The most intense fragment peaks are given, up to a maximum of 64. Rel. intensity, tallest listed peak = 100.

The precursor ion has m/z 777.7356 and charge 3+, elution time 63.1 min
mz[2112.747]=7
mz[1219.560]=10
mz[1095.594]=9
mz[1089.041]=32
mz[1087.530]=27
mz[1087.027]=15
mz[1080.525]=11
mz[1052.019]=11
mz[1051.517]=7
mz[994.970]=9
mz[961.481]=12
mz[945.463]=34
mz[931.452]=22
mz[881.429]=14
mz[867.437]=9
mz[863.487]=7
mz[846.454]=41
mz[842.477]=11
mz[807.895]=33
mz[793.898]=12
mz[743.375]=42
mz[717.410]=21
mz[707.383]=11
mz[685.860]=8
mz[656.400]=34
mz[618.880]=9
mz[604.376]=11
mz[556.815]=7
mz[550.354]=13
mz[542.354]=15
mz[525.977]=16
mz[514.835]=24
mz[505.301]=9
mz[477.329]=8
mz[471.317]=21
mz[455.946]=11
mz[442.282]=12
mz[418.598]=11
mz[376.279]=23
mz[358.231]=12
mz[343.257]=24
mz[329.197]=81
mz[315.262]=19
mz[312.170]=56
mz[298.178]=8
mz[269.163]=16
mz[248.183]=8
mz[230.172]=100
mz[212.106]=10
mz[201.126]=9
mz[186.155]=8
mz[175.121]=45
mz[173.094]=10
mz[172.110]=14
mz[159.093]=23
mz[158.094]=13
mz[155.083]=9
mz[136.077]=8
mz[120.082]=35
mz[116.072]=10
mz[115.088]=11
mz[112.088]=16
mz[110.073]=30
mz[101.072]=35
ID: (+229.16)-LQANWNREEDEFQIPGR
Assignment confidence: 0.99
Modified residues: a TMT 6/10/11-plex tag on the N-terminus; Elemental formula: C99[13C]4H156N29[15N]O32; Calculated mass: 2330.1606 Da; Share of listed intensity explained: 63%; Bonds covered: 13 of 16
Ion assignments:
m/z 175.121: y1
m/z 329.197: y3
m/z 442.282: y4
m/z 717.410: y6
m/z 846.454: y7
m/z 961.481: y8
m/z 1219.560: y10
m/z 994.970: y16^2
m/z 343.257: b1
m/z 471.317: b2
m/z 542.354: b3
m/z 656.400: b4
m/z 842.477: b5
m/z 556.815: b7^2
m/z 685.860: b9^2
m/z 743.375: b10^2
m/z 807.895: b11^2
m/z 881.429: b12^2
m/z 945.463: b13^2
m/z 158.094: y1-NH3
m/z 312.170: y3-NH3
m/z 1095.594: b7-NH3
m/z 315.262: a1
m/z 155.083: internal PG
m/z 101.072: immonium Q
m/z 112.088: immonium R-NH3
m/z 120.082: immonium F
m/z 159.093: immonium W
m/z 230.172: tag ion

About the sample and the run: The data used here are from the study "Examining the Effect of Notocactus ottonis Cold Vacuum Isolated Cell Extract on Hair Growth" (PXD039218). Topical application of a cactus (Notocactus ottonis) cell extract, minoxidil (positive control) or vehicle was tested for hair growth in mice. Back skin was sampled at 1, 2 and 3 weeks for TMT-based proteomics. Sample details: organism: Mus musculus; material: skin; treatment: vehicle (propylene glycol, ethanol, water); time: 1 week; fraction: 4. The proteins had been digested by trypsin. Spectra were recorded on Q Exactive using HCD fragmentation.